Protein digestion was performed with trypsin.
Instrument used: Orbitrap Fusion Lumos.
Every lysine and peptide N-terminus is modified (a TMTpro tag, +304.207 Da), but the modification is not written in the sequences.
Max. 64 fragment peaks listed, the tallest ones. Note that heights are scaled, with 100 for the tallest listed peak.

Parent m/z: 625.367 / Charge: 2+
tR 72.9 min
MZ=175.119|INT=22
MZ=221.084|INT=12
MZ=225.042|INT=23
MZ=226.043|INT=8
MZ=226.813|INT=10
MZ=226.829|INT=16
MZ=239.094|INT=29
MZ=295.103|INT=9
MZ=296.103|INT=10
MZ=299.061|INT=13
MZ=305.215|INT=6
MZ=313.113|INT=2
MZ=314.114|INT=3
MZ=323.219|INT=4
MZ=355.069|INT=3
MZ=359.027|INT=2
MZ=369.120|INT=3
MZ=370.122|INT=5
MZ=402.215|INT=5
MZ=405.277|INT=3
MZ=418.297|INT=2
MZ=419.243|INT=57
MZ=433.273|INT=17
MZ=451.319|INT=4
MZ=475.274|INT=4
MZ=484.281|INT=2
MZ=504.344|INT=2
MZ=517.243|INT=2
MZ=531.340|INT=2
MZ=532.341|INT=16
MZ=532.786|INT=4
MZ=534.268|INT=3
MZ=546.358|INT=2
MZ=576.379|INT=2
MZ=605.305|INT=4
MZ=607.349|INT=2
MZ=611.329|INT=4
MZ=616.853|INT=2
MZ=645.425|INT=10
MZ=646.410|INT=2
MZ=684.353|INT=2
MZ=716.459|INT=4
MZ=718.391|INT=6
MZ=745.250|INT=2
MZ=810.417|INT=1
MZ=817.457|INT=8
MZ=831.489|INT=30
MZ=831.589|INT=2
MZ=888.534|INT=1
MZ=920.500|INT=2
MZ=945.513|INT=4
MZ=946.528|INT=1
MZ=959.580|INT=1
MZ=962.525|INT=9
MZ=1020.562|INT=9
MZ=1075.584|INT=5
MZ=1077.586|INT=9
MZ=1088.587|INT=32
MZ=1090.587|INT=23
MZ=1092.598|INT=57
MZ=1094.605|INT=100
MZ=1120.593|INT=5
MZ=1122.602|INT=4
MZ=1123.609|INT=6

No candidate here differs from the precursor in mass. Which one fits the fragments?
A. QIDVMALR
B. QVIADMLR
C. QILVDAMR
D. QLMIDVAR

Answer: B

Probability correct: 0.99
Fragment annotation: 419.243 is y3, 831.489 is b5, 175.119 is y1, 433.273 is b1, 532.341 is b2, 645.425 is b3, 962.525 is b6, 817.457 is y7, 718.391 is y6, 305.215 is cleaved tag, 402.215 is y3-NH3, 716.459 is b4, 605.305 is y5, 405.277 is a1, 534.268 is y4, 504.344 is a2, 616.853 is prec-NH3++, 517.243 is y4-NH3